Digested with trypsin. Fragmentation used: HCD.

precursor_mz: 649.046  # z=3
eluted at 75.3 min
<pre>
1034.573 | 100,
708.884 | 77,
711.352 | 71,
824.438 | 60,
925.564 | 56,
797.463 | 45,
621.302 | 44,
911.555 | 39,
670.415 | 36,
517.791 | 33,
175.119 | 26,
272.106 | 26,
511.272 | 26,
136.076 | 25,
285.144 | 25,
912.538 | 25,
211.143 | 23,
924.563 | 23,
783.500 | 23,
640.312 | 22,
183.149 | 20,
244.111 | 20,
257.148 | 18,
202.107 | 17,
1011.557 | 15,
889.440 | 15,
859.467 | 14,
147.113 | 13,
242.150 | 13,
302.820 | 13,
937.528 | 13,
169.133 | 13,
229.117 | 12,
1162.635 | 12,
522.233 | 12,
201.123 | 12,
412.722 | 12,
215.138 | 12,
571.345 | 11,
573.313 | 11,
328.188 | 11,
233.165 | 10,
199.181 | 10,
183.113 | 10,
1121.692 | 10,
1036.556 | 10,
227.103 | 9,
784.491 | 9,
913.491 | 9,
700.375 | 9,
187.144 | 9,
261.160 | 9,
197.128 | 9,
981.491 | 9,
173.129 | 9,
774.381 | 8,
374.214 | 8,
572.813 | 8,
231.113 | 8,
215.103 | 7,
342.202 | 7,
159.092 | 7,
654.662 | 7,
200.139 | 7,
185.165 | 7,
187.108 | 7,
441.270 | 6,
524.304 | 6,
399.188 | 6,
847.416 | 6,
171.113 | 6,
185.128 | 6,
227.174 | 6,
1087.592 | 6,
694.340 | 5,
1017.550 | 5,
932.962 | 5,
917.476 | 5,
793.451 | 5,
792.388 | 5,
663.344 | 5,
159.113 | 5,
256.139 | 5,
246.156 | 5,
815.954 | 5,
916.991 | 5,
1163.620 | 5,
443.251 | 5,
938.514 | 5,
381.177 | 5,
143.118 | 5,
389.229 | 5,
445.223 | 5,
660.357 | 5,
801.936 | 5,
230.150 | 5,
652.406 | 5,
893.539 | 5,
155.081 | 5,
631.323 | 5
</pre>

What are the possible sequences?
KTLIDVLQPLIAEHQAR (0.99)

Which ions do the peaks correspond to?
  175.119 y(1)
  246.156 y(2)
  374.214 y(3)
  511.272 y(4)
  256.139 y(4)(2+)
  640.312 y(5)
  711.352 y(6)
  824.438 y(7)
  412.722 y(7)(2+)
  937.528 y(8)
  1034.573 y(9)
  517.791 y(9)(2+)
  1162.635 y(10)
  230.150 b(2)
  571.345 b(5)
  670.415 b(6)
  783.500 b(7)
  911.555 b(8)
  1121.692 b(10)
  1017.550 y(9)-17
  572.813 y(10)-18(2+)
  573.313 y(10)-17(2+)
  652.406 b(6)-18
  893.539 b(8)-18
  328.188 int. IDV
  342.202 int. LID
  441.270 int. LIDV
  443.251 int. TLID
  524.304 int. PLIAE

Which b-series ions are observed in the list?
b2, b5, b6, b7, b8 and b10.

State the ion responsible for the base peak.
m/z: 1034.573 | Ion: y(9) | Description: the last 9 residues (PLIAEHQAR), charge 1+